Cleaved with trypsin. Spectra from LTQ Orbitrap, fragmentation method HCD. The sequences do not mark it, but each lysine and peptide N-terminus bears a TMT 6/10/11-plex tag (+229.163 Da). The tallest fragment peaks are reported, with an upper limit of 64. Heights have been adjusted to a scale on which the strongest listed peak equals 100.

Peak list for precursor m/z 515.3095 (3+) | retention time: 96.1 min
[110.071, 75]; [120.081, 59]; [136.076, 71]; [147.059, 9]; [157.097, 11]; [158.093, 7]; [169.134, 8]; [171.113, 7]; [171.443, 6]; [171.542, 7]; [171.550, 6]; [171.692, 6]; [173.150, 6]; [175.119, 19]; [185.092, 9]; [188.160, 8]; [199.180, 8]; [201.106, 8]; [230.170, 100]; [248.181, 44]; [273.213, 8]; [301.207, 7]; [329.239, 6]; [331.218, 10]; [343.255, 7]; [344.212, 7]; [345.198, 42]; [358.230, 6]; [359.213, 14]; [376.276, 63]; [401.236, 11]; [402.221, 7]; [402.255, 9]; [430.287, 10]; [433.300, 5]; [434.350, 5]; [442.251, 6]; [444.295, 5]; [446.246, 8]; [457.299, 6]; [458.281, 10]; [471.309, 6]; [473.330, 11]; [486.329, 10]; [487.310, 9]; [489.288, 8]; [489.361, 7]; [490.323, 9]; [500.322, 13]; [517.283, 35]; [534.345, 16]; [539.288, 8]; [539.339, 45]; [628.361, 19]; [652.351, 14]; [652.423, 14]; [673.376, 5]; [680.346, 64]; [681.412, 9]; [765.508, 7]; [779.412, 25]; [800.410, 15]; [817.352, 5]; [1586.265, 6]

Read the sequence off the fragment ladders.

The precursor sits at m/z 515.3095 with charge 3+, so the neutral mass is 1542.907 Da.

y ladder, read from the C-terminal end, beginning with water plus a proton (19.018):
y1 376.276: +357.258 = K(+229.16)
y2 539.339: +163.063 = Y
y3 652.423: +113.084 = L/I
y4 765.508: +113.085 = L/I
What remains between the final y ion and the whole peptide (MH+)? 778.41 = unidentified residues

b series, read from the N-terminus, starting from a proton (1.007):
b1 345.198: +344.191 = D with the terminal +229.16
b2 446.246: +101.048 = T
b3 517.283: +71.037 = A
b4 680.346: +163.063 = Y
b5 779.412: +99.066 = V

The peptide assignment is DTAYVLLYK, for which the calculated mass is 1542.906 Da. The mass differences alone cannot distinguish L from I.

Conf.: 99%
Interpreted peaks: 376.28 (y1) | 539.34 (y2) | 652.42 (y3) | 765.51 (y4) | 345.20 (b1) | 446.25 (b2) | 517.28 (b3) | 680.35 (b4) | 779.41 (b5) | 489.29 (a3) | 652.35 (a4) | 136.08 (imm. Y) | 230.17 (cleaved tag)